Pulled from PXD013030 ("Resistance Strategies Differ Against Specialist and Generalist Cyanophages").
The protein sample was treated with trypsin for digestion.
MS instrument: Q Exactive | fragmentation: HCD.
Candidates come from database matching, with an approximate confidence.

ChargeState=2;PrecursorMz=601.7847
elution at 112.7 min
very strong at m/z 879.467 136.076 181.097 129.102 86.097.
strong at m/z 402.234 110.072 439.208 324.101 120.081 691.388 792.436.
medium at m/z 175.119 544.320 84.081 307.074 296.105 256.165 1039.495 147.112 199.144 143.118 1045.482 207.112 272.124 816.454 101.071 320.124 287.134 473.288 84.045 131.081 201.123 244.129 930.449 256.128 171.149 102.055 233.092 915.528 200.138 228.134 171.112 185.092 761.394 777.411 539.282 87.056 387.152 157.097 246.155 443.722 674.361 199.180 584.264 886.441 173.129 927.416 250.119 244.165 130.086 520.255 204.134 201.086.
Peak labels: 175.119 (y1); 246.155 (y2); 544.320 (y5); 691.388 (y6); 792.436 (y7); 879.467 (y8); 1039.495 (y9); 520.255 (y9 2+); 324.101 (b2); 674.361 (y6-NH3); 296.105 (a2); 200.138 (int NL-CO); 228.134 (int NL); 86.097 (imm(L/I)); 87.056 (imm(N)); 120.081 (imm(F)); 136.076 (imm(Y))
Hits:
#1 YC(cam)STFANLAR, probability 99%
Modified residues: carbamidomethylation on C2
Formula: C52H79N15O16S
Precursor error: -0.1 ppm
Intensity explained: 44%
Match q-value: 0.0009
Measured neutral mass: 1201.555 Da
Termini: one end was not made by the enzyme